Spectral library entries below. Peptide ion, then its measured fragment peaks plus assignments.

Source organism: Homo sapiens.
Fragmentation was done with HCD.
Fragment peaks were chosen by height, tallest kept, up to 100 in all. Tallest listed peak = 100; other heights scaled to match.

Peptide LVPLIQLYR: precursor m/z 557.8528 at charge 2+
120.081 ... 3
129.102 ... 2
136.076 ... 4 immonium Y
175.119 ... 4 y(1)
183.149 ... 47 int. PL-CO
185.165 ... 43 a(2)
198.446 ... 2
199.180 ... 4 int. LI-CO
211.144 ... 42 int. PL
213.159 ... 13 b(2)
213.993 ... 5
227.175 ... 3 int. LI
255.019 ... 2
256.001 ... 2
273.029 ... 2
274.014 ... 4
284.008 ... 13
313.023 ... 3
315.038 ... 5
324.227 ... 5 int. PLI
338.183 ... 4 y(2)
451.268 ... 11 y(3)
451.775 ... 100 y(7) 2+
454.982 ... 17
455.965 ... 6
496.996 ... 6
579.322 ... 38 y(4)
692.407 ... 88 y(5)
771.386 ... 3
805.488 ... 30 y(6)
902.543 ... 81 y(7)
Confidence: 99%

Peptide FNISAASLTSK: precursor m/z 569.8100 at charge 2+
116.700 ... 2
120.082 ... 53 immonium F
120.148 ... 2
125.482 ... 2
129.103 ... 5 y(1)-H2O
130.088 ... 2 y(1)-NH3
134.994 ... 3
136.077 ... 5
141.848 ... 2
146.535 ... 2
147.114 ... 2 y(1)
157.135 ... 3
171.114 ... 3
171.150 ... 4
175.121 ... 3
185.094 ... 2
187.146 ... 4 int. LT-CO
199.146 ... 3
201.126 ... 3 int. IS
213.996 ... 3
215.141 ... 3 int. LT
217.099 ... 13
230.118 ... 2 int. SAA
232.004 ... 3
234.125 ... 3 a(2)
234.147 ... 3 y(2)
239.090 ... 16
245.094 ... 17 b(2)-NH3
262.121 ... 100 b(2)
273.032 ... 3
284.011 ... 12
329.003 ... 3
330.184 ... 5
335.196 ... 16 y(3)
341.183 ... 4
350.985 ... 11
352.981 ... 20
375.206 ... 3 b(3)
400.858 ... 3
422.231 ... 3
427.201 ... 5
445.212 ... 4 b(4)-NH3
454.974 ... 4
524.966 ... 6
535.312 ... 11 y(5)
545.323 ... 5
555.439 ... 4
564.294 ... 14
606.349 ... 22 y(6)
612.698 ... 4
646.839 ... 4
670.851 ... 3
677.388 ... 45 y(7)
764.421 ... 76 y(8)
842.487 ... 5
877.509 ... 38 y(9)
898.469 ... 5
991.559 ... 4 y(10)
Confidence: 90%

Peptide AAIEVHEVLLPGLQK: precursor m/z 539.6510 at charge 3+
102.055 ... 7 immonium E
104.059 ... 5
107.171 ... 4
110.071 ... 21 immonium H
112.075 ... 5
115.087 ... 47 a(2)
120.081 ... 40
129.102 ... 31 y(1)-H2O
130.086 ... 10 y(1)-NH3
136.075 ... 43
143.081 ... 44 b(2)
143.117 ... 5
147.113 ... 34 y(1)
155.081 ... 7 int. PG
157.133 ... 10
166.062 ... 4
169.829 ... 5
173.127 ... 6
180.516 ... 5
185.164 ... 5
187.144 ... 7
201.122 ... 23 int. EV-CO
211.143 ... 6 int. LP
215.137 ... 6
217.132 ... 6
227.174 ... 4 int. LL
229.117 ... 8 int. EV
235.105 ... 5
237.134 ... 9 int. VH
242.148 ... 6 int. LQ
244.164 ... 4
245.128 ... 8
247.037 ... 5
257.160 ... 16 y(2)-H2O
258.144 ... 8 y(2)-NH3
260.196 ... 8
267.107 ... 6 int. HE
268.165 ... 9 int. LPG
271.667 ... 45 y(5) 2+
275.170 ... 7 y(2)
283.142 ... 4
323.914 ... 5
335.690 ... 5
348.158 ... 5
362.026 ... 5
366.175 ... 8 int. EVH
367.170 ... 5
396.221 ... 6 int. PGLQ
421.851 ... 22
438.860 ... 9
445.275 ... 9 y(4)
455.862 ... 7
479.255 ... 15 int. IEVH
479.865 ... 20
480.866 ... 60
480.932 ... 6
498.875 ... 24
508.250 ... 8
508.698 ... 5
530.771 ... 5
542.252 ... 5
542.329 ... 100 y(5)
567.336 ... 37 y(10) 2+
608.297 ... 6
616.864 ... 18 y(11) 2+
621.329 ... 21 b(6)
655.406 ... 9 y(6)
670.378 ... 36
672.367 ... 5
672.886 ... 8 y(12)-NH3 2+
707.367 ... 23
720.402 ... 8
722.370 ... 7
737.925 ... 17 y(13) 2+
738.430 ... 21 y(13) 2+ 13C
750.372 ... 8 b(7)
768.490 ... 10 y(7)
773.443 ... 6 y(14) 2+
820.449 ... 29
849.435 ... 21 b(8)
850.450 ... 6
867.557 ... 18 y(8)
932.902 ... 6
933.531 ... 6
962.516 ... 9 b(9)
996.595 ... 18 y(9)
1319.024 ... 6
Confidence: 99%